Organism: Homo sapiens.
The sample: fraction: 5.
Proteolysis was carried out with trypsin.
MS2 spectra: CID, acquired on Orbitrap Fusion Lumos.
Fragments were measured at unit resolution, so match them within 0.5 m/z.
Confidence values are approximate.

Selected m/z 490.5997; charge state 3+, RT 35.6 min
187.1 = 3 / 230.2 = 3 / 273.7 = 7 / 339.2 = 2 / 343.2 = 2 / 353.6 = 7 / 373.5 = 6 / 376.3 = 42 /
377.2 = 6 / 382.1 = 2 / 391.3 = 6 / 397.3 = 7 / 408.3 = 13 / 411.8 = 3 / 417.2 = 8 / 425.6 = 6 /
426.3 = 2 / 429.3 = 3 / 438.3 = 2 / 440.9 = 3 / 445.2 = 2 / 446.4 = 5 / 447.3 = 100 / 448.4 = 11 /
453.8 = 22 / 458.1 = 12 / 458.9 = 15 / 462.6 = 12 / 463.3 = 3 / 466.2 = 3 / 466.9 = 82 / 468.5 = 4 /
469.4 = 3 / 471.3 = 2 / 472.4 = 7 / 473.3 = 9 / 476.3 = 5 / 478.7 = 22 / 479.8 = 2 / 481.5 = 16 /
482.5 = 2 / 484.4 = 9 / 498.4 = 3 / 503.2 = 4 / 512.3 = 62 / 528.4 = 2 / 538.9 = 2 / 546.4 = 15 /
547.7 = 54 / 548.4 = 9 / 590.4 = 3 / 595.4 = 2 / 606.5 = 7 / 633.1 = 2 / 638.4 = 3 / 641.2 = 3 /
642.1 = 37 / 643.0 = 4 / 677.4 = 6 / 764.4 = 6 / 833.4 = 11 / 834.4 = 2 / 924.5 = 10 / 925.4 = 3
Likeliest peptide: (tmt)-TQMSSC(cam)VAK(tmt)
Reliability: confident
Mods: a TMT 6/10/11-plex tag on the N-terminus, carbamidomethylation on C6 and a TMT 6/10/11-plex tag on K9
Chemical formula: C55[13C]8H110N14[15N]2O19S2
Monoisotopic mass: 1468.7784 Da
Precursor mass error: -0.7 ppm
Bonds covered: 6 of 8
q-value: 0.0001
Measured neutral mass: 1468.777 Da
Order taken from the database: T1-M3
Annotation: 376.3 = y1+ | 447.3 = y2+ | 546.4 = y3+ | 273.7 = y3++ | 397.3 = y5++ | 440.9 = y6++ | 590.4 = b3+ | 677.4 = b4+ | 764.4 = b5+ | 924.5 = b6+ | 462.6 = b6++ | 512.3 = b7++ | 547.7 = b8++ | 528.4 = y3-H2O+ | 453.8 = b6-H2O++ | 377.2 = y1+ 13C | 448.4 = y2+ 13C | 925.4 = b6+ 13C